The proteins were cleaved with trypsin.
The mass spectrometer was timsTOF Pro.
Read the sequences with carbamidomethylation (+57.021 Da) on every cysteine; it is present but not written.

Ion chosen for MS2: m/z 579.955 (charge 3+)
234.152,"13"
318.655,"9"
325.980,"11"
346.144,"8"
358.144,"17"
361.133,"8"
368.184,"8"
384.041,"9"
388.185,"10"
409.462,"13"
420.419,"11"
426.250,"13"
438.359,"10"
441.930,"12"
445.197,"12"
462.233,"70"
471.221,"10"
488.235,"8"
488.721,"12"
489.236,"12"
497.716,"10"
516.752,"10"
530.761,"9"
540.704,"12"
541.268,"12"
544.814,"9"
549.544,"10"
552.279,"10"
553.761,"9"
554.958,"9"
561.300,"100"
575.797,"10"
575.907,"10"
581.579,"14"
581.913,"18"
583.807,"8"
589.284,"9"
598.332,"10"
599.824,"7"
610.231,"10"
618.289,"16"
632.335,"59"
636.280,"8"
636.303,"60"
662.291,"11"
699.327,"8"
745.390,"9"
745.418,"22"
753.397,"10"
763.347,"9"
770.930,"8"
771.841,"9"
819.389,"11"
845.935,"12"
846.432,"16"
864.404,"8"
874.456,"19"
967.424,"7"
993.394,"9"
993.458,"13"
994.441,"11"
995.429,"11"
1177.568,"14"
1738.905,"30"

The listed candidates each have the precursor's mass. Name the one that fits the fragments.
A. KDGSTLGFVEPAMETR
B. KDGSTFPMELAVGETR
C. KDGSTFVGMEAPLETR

It is B, KDGSTFPMELAVGETR. Matched b and y ion counts: 2 for A, 13 for B and 5 for C.

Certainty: 0.99
What each peak is: b6++ 318.655, int PME 358.144, b4+ 388.185, y4-NH3+ 445.197, y4+ 462.233, b5-H2O+ 471.221, b5+ 489.236, b10++ 553.761, y5+ 561.300, b11++ 589.284, b6-H2O+ 618.289, y6+ 632.335, b6+ 636.303, y7+ 745.418, b8+ 864.404, y8+ 874.456, b11+ 1177.568